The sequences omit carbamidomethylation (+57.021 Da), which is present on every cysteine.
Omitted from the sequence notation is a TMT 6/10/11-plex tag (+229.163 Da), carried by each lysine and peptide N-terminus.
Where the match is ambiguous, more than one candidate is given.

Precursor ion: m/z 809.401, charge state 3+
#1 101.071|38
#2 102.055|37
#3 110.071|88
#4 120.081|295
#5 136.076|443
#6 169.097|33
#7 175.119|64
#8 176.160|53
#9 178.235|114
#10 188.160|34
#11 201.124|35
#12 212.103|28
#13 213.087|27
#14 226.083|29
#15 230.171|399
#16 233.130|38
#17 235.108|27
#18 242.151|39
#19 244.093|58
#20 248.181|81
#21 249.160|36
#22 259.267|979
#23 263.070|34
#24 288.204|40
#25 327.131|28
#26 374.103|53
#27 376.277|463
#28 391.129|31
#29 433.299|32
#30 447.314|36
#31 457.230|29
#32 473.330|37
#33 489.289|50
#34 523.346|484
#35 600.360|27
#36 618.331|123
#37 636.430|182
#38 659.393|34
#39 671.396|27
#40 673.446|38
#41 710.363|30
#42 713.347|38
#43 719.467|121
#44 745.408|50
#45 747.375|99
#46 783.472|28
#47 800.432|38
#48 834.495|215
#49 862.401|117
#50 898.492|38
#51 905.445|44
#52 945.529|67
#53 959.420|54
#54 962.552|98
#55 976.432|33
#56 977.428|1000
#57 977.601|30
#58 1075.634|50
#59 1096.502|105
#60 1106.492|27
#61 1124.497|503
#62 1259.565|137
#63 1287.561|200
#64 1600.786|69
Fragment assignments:
101.071,Q immonium
102.055,E immonium
120.081,F immonium
136.076,Y immonium
230.171,intact tag
242.151,internal LQ
244.093,internal QD
263.070,internal DM(ox)
376.277,y1+
391.129,internal QDM(ox)
489.289,b3+
523.346,y2+
618.331,b4+
636.430,y3+
719.467,y4-CH4SO+
747.375,b5+
783.472,y4+
834.495,y5-CH4SO+
862.401,b6+
898.492,y5+
959.420,b7-H2O+
962.552,y6-CH4SO+
977.428,b7+
1075.634,y7-CH4SO+
1096.502,a8+
1106.492,b8-H2O+
1124.497,b8+
1259.565,a9+
1287.561,b9+
Call: TGTEEDDFYLQDM(ox)IFK (prob. 99%)
Modified residues: oxidation on M13; Calculated monoisotopic mass: 2425.1765 Da; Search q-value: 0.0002; Protein: Inner spore coat protein H (cotH, Q45535); Measured neutral mass: 2425.181 Da

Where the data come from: The sample was prepared from Bacillus subtilis PY79. The proteins were cleaved with trypsin. The experiment used Orbitrap Fusion as its mass spectrometer.